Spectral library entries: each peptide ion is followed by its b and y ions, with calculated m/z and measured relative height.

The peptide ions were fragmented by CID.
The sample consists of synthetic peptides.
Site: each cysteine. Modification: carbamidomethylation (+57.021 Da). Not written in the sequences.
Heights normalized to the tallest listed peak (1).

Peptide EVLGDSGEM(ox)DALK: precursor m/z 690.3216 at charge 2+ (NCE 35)
1250.593/0.001 "y12"
1233.530/0.126 "b12"
1151.525/0.375 "y11"
1120.446/0.051 "b11"
1049.409/0.030 "b10"
1038.441/1.000 "y10"
981.419/0.319 "y9"
934.382/0.025 "b9"
866.392/0.800 "y8"
787.347/0.037 "b8"
779.360/0.642 "y7"
722.339/0.136 "y6"
658.304/0.072 "b7"
625.800/0.033 "y12(2+)"
601.283/0.066 "b6"
593.296/0.184 "y5"
576.266/0.062 "y11(2+)"
519.724/0.004 "y10(2+)"
514.251/0.082 "b5"
446.261/0.106 "y4"
433.700/0.029 "y8(2+)"
399.224/0.020 "b4"
390.184/0.001 "y7(2+)"
342.202/0.059 "b3"
331.234/0.044 "y3"
260.197/0.059 "y2"
229.118/0.087 "b2"

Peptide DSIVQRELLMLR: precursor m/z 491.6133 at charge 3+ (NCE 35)
1185.630/0.001 "b10"
1054.589/0.003 "b9"
941.505/0.023 "b8"
828.421/0.030 "b7"
774.454/0.018 "y6"
699.378/0.006 "b6"
679.403/0.016 "y11(2+)"
649.860/0.011 "b11(2+)"
645.412/0.052 "y5"
635.887/0.453 "y10(2+)"
593.318/0.025 "b10(2+)"
579.345/1.000 "y9(2+)"
543.277/0.007 "b5"
532.328/0.331 "y4"
529.811/0.252 "y8(2+)"
527.798/0.135 "b9(2+)"
471.256/0.180 "b8(2+)"
465.781/0.107 "y7(2+)"
419.243/0.206 "y3"
415.219/0.142 "b4"
414.714/0.142 "b7(2+)"
350.193/0.015 "b6(2+)"
323.209/0.016 "y5(2+)"
316.150/0.066 "b3"
288.203/0.044 "y2"
266.667/0.026 "y4(2+)"
210.125/0.003 "y3(2+)"
203.066/0.047 "b2"
175.119/0.027 "y1"

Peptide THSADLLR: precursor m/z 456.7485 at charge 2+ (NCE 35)
811.442/0.002 "y7"
738.378/0.032 "b7"
674.383/1.000 "y6"
625.294/0.330 "b6"
587.351/0.174 "y5"
516.314/0.036 "y4"
512.210/0.056 "b5"
406.225/0.220 "y7(2+)"
401.287/0.106 "y3"
397.183/0.059 "b4"
337.695/0.001 "y6(2+)"
326.146/0.060 "b3"
313.151/0.002 "b6(2+)"
294.179/0.002 "y5(2+)"
288.203/0.521 "y2"
239.114/0.452 "b2"
199.095/0.003 "b4(2+)"
175.119/0.060 "y1"

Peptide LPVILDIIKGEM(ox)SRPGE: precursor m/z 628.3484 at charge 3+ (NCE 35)
1460.741/0.001 "y13"
1347.657/0.001 "y12"
1232.630/0.004 "y11"
1191.735/0.001 "b11"
1119.546/0.012 "y10"
1062.692/0.001 "b10"
1006.462/0.049 "y9"
1005.671/0.012 "b9"
885.477/0.480 "y16(2+)"
878.367/0.264 "y8"
877.576/0.060 "b8"
868.492/0.016 "b16(2+)"
839.982/0.001 "b15(2+)"
836.951/0.855 "y15(2+)"
821.346/0.030 "y7"
791.455/0.096 "b14(2+)"
787.416/1.000 "y14(2+)"
764.492/0.069 "b7"
730.874/0.889 "y13(2+)"
713.405/0.004 "b13(2+)"
692.303/0.067 "y6"
674.332/0.522 "y12(2+)"
669.889/0.012 "b12(2+)"
651.408/0.088 "b6"
616.819/0.139 "y11(2+)"
596.371/0.037 "b11(2+)"
560.277/0.162 "y10(2+)"
545.268/0.044 "y5"
536.381/0.095 "b5"
531.850/0.001 "b10(2+)"
503.735/0.190 "y9(2+)"
458.236/0.014 "y4"
439.687/0.035 "y8(2+)"
423.297/0.180 "b4"
411.177/0.003 "y7(2+)"
346.655/0.009 "y6(2+)"
310.213/0.232 "b3"
302.135/0.058 "y3"
273.138/0.001 "y5(2+)"
211.144/0.076 "b2"
205.082/0.001 "y2"